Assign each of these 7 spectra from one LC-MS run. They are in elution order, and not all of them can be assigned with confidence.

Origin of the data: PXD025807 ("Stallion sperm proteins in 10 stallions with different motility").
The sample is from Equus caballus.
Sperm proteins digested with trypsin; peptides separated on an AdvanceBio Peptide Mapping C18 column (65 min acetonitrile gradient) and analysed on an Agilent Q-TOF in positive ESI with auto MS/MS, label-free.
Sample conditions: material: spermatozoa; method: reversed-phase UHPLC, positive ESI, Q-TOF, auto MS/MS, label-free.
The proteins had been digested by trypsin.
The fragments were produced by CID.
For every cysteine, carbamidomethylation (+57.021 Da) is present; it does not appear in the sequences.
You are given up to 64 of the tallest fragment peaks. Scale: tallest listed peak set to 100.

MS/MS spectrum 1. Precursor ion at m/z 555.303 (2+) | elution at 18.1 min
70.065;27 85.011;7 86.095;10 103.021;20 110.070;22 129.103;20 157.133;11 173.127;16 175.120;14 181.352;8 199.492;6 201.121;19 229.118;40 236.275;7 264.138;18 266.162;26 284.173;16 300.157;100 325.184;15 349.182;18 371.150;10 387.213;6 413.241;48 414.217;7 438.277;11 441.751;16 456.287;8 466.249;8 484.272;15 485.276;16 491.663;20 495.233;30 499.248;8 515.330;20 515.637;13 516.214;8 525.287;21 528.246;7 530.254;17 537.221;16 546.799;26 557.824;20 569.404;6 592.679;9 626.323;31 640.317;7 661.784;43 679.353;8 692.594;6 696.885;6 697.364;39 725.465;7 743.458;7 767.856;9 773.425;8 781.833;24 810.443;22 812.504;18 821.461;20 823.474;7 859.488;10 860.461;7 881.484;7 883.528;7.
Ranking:
1. [+27.9949]-SLALAAAAEHK, probability 0.90
Mods: formylation on the N-terminus; Elemental formula: C48H80N14O16; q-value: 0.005; Measured neutral mass: 1108.591 Da
Ions assigned:
| m/z | ion |
|---|---|
| 86.095 | L/I immonium |
| 110.070 | H immonium |
| 129.103 | y1-H2O |
| 201.121 | a2 |
| 229.118 | b2 |
| 266.162 | y2-H2O |
| 284.173 | y2 |
| 300.157 | b3 |
| 349.182 | y7++ |
| 413.241 | b4 |
| 466.249 | y4-H2O |
| 484.272 | b5 |
| 626.323 | y6 |
| 679.353 | y7-H2O |
| 697.364 | y7 |
| 810.443 | y8 |
| 881.484 | y9 |

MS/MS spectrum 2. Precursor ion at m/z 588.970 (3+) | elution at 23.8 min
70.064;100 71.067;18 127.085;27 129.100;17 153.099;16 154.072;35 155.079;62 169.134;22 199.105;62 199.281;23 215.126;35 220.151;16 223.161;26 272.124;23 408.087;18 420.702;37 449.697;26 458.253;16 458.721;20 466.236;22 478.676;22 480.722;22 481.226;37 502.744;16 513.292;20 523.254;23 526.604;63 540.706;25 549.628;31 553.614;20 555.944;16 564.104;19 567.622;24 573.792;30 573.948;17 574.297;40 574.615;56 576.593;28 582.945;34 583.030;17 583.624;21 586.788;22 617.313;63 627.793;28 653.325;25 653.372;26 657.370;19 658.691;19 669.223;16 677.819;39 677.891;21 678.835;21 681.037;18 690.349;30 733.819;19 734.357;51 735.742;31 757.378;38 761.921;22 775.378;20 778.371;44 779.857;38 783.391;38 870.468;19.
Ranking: unassigned
Measured neutral mass: 1763.888 Da

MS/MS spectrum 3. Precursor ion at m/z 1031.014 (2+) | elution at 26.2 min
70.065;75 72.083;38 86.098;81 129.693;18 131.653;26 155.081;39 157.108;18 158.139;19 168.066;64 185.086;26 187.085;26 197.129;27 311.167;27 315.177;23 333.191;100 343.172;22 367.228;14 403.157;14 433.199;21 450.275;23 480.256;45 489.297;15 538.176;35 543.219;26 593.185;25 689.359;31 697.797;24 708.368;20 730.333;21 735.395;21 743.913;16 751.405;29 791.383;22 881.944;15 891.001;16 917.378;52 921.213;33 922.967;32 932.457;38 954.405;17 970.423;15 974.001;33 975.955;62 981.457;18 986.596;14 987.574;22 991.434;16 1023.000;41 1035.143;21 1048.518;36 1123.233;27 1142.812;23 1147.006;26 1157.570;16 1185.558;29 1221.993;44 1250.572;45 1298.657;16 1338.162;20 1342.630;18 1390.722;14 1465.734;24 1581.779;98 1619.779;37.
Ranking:
1. RPTPFPMSSPSPALDFWK, probability 0.55
Measured neutral mass: 2060.013 Da
Ions assigned:
| m/z | ion |
|---|---|
| 70.065 | P immonium |
| 86.098 | L/I immonium |
| 315.177 | y2-H2O |
| 333.191 | y2 |
| 480.256 | y3 |
| 708.368 | y5 |
| 791.383 | b15++ |
| 1157.570 | a11 |
| 1185.558 | b11 |
| 1581.779 | b15 |

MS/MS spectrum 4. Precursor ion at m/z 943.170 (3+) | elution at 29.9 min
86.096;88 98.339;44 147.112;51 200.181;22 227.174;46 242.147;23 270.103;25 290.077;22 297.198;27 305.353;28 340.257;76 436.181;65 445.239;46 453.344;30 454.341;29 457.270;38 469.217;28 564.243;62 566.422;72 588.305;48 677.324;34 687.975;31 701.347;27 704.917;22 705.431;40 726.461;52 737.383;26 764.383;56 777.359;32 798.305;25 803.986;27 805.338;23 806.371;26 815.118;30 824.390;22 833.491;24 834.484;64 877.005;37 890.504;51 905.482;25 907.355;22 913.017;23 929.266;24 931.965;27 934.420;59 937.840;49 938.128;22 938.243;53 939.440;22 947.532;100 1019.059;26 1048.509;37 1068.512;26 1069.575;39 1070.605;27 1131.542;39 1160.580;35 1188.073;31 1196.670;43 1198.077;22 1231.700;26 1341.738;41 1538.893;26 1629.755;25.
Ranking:
1. LLLLLQDKDKEVEELLQ[+0.9840]EIQCEK, probability 0.25
Measured neutral mass: 2826.488 Da
Ions assigned:
| m/z | ion |
|---|---|
| 86.096 | L/I immonium |
| 147.112 | y1 |
| 227.174 | b2 |
| 340.257 | b3 |
| 436.181 | y3 |
| 453.344 | b4 |
| 564.243 | y4 |
| 566.422 | b5 |
| 677.324 | y5 |
| 704.917 | b12++ |
| 806.371 | y6 |
| 824.390 | y13++ |
| 890.504 | b15++ |
| 1048.509 | y8 |
| 1131.542 | y18++ |
| 1188.073 | y19++ |
| 1196.670 | b20++ |
| 1629.755 | y13-H2O |

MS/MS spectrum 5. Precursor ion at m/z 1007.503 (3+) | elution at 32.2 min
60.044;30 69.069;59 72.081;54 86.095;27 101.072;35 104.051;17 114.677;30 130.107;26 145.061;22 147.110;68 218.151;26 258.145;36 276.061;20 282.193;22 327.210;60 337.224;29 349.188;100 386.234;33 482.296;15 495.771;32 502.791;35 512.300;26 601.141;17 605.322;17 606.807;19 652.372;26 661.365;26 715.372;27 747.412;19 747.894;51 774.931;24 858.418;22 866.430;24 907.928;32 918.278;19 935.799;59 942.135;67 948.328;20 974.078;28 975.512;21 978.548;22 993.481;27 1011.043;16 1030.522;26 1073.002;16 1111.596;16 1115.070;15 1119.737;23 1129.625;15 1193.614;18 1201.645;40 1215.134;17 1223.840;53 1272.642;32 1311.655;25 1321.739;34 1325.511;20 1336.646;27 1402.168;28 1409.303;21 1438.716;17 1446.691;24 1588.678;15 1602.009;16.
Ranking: unknown
Measured neutral mass: 3019.487 Da

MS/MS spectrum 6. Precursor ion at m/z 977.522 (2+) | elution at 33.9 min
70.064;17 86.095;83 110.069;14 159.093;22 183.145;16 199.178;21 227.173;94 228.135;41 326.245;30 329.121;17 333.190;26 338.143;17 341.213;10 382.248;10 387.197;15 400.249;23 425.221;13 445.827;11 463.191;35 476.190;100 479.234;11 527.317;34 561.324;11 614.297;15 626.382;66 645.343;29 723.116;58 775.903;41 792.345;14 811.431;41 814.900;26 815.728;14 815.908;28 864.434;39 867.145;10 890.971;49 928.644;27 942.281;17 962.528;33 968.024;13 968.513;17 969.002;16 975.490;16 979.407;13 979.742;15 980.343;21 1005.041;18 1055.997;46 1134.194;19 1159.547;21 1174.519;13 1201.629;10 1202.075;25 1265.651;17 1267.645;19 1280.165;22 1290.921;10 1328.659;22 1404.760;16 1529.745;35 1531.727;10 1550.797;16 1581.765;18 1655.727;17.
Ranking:
1. LIVVSNPVDILSYVAWK plus a calcium ion in place of two protons (+37.947 Da), site not determined, probability 0.90
Measured neutral mass: 1953.029 Da
Ions assigned:
| m/z | ion |
|---|---|
| 70.064 | P immonium |
| 86.095 | L/I immonium |
| 159.093 | W immonium |
| 199.178 | a2 |
| 227.173 | b2 |
| 326.245 | b3 |
| 333.190 | y2 |
| 387.197 | y3-NH3 |
| 626.382 | b6 |
| 814.900 | y14++ |
| 864.434 | y15++ |
| 962.528 | y8-NH3 |
| 968.513 | precursor-H2O++ |
| 969.002 | precursor-NH3++ |
| 975.490 | b9 |
| 1201.629 | b11 |
| 1328.659 | y11 |
| 1529.745 | y13 |
| 1550.797 | b14 |

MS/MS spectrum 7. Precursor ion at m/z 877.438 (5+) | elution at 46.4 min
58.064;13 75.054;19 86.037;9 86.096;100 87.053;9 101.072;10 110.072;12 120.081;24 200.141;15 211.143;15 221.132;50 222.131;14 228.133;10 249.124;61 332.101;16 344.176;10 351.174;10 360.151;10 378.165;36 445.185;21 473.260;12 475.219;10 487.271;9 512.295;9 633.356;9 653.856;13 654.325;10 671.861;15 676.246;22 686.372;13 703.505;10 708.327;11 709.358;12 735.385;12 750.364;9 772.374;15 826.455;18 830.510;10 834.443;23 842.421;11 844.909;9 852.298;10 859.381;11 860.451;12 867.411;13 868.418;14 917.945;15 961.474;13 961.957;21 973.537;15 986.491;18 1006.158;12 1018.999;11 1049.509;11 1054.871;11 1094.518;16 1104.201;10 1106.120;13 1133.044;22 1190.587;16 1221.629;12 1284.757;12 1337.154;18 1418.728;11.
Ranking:
1. TFEPLPFLQ[+0.9840]FINLGCNLLTELSFGTFQAWHGMQFLHK, probability 0.15
2. TFEPLPFLQFIN[+0.9840]LGCNLLTELSFGTFQAWHGMQFLHK, probability 0.15
3. TFEPLPFLQFINLGCN[+0.9840]LLTELSFGTFQAWHGMQFLHK, probability 0.15
4. TFEPLPFLQFINLGCNLLTELSFGTFQAWHGMQFLHK as its M+1 isotope, probability 0.10
Measured neutral mass: 4382.154 Da
Ions assigned (first sequence):
| m/z | ion |
|---|---|
| 86.096 | L/I immonium |
| 101.072 | Q immonium |
| 110.072 | H immonium |
| 120.081 | F immonium |
| 221.132 | a2 |
| 249.124 | b2 |
| 332.101 | internal-GCN |
| 360.151 | b3-H2O |
| 378.165 | b3 |
| 445.185 | internal-NLGC |
| 475.219 | b4 |
| 860.451 | y7 |
| 917.945 | y15++ |
| 961.474 | y16++ |
| 1054.871 | y27+++ |
| 1133.044 | y19++ |
| 1221.629 | b10 |